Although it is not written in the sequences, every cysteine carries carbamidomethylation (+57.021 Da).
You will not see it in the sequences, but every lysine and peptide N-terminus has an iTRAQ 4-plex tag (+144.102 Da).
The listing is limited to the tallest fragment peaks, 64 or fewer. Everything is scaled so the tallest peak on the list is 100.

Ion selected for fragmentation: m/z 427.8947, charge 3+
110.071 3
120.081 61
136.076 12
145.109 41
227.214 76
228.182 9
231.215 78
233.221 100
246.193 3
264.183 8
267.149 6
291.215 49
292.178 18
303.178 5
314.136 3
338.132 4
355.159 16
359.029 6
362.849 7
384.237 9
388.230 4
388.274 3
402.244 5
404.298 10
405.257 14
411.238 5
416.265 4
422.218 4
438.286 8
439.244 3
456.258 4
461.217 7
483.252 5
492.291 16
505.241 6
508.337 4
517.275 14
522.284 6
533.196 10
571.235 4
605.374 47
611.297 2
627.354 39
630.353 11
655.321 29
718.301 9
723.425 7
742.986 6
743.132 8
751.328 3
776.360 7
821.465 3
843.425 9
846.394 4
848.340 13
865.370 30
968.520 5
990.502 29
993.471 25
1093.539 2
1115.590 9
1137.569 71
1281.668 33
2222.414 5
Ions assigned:
| m/z | ion |
|---|---|
| 120.081 | immonium F |
| 145.109 | whole tag |
| 264.183 | a(1) |
| 291.215 | y(1) |
| 292.178 | b(1) |
| 338.132 | internal D[+21.9819]LS |
| 388.230 | y(2)-NH3 |
| 405.257 | y(2) |
| 422.218 | y(6)^2+ |
| 439.244 | b(2) |
| 492.291 | y(3) |
| 522.284 | b(3)-H2O |
| 605.374 | y(4) |
| 843.425 | y(6) |
| 990.502 | y(7) |
| 1281.668 | prec |
Best hit: FFTDLSNK and a sodium ion in place of a proton (+21.982 Da), position not fixed by the fragments
Confidence: probable

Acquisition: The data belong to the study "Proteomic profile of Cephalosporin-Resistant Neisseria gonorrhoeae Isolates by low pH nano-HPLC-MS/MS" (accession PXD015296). Sample origin: Neisseria gonorrhoeae. Experimental condition: material: cells; medium: GC agar; time: 20 h growth; extract: whole-cell lysate, tryptic peptides; itraq channels: reference strain ATCC 49226 (114) and three cephalosporin-resistant clinical isolates (115, 116, 117). Digestion enzyme: trypsin. Acquired on Q Exactive.